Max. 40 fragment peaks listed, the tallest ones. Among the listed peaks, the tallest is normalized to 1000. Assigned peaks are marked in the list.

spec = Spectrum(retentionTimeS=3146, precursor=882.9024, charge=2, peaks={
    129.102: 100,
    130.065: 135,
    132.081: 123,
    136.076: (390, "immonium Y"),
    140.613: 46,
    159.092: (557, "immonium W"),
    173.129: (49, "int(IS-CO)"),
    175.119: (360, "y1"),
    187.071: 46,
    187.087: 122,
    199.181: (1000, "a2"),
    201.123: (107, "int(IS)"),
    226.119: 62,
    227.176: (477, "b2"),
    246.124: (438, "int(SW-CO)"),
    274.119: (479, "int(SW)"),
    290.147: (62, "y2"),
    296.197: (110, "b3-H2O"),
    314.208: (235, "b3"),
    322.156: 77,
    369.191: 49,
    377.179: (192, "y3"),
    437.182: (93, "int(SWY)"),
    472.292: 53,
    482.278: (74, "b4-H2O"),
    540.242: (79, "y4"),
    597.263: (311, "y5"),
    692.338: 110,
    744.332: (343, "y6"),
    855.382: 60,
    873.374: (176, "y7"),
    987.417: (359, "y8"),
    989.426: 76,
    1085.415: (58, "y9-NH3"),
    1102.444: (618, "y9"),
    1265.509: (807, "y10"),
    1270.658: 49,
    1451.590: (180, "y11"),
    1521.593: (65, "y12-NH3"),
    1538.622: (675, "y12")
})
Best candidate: LISWYDNEFGYSN[Deamidated]R [confident]
Modifications: deamidation on N13
Theoretical neutral mass: 1763.7791 Da
Share of listed intensity explained: 88%
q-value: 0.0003
Protein match: Glyceraldehyde-3-phosphate dehydrogenase (GAPDH, P04406)
Observed mass: 1763.790 Da
Stretches of unproven order: none

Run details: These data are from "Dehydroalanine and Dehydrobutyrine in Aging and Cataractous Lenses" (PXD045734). The specimen is from Homo sapiens. Sample conditions: material: lens fiber cells; extract: urea-insoluble fraction; lens region: inner nucleus. The digest was prepared with trypsin. Spectra from Q Exactive, fragmentation method HCD.